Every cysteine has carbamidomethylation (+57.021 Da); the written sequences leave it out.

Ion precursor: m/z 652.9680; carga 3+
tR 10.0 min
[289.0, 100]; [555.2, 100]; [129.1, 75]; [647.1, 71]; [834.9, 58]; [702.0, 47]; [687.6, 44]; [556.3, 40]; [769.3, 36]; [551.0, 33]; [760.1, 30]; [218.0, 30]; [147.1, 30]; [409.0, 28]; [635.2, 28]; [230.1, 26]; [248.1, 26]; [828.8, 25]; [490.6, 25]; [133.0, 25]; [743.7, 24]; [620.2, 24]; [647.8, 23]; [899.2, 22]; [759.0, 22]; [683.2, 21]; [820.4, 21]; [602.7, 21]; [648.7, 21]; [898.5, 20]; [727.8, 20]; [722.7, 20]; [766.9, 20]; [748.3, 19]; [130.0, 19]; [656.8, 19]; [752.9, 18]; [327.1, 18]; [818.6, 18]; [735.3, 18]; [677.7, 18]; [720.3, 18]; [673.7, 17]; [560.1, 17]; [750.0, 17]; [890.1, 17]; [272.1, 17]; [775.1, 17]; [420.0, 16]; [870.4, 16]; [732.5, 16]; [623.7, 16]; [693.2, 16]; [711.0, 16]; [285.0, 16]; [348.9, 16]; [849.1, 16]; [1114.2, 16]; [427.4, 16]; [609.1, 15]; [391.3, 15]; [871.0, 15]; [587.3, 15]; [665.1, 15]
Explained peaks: 289.0: b3, 555.2: y5 or y9^2, 129.1: y1-H2O, 647.1: prec-H2O^3, 834.9: y13^2, 702.0: b11^2, 687.6: y11^2, 769.3: y12^2, 218.0: b2, 147.1: y1, 230.1: y2-H2O or y4^2, 248.1: y2, 490.6: y8^2, 133.0: a1, 899.2: y15^2, 820.4: y7, 720.3: b6, 420.0: b4, 870.4: y14^2
First choice: CGAMYHQECHKPPITK [0.99]
Modifications: only the fixed ones
Elemental formula: C83H129N25O24S3
Theoretical neutral mass: 1955.8804 Da
Explained intensity: 47%
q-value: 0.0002
Protein match: Integrator complex subunit 12 (IntS12, Q9VBB3)
Protein's organism: Drosophila melanogaster
Precursor neutral mass: 1955.882 Da

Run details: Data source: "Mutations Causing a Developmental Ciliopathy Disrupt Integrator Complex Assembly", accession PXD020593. Species listed for the study: Drosophila melanogaster and Homo sapiens. The peptides come from proteins digested with trypsin. The data come from Orbitrap Fusion. Fragment masses are of low resolution, good to about 0.5 m/z.